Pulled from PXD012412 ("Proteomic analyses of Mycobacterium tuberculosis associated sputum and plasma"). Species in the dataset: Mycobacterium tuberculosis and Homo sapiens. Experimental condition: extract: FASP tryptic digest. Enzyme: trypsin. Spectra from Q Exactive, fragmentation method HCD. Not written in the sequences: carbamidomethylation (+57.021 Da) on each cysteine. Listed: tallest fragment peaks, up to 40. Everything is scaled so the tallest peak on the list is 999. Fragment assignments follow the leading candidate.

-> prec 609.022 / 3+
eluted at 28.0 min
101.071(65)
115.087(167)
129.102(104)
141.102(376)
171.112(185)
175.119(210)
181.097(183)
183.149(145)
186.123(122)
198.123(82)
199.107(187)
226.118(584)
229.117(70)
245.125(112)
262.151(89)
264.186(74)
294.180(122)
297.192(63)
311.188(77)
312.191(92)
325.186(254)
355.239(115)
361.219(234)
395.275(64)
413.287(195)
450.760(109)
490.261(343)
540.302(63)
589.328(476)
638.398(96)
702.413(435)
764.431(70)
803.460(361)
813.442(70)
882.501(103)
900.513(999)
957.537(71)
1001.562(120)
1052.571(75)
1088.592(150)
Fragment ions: y1 at 175.119, y2 at 262.151, y3 at 361.219, y5 at 589.328, y2-NH3 at 245.125, a1 at 115.087, imm(Q) at 101.071
Proposed sequence: (carb)-VIVATPKVKEQDLVSR
Match confidence: long shot
Measured neutral mass: 1824.044 Da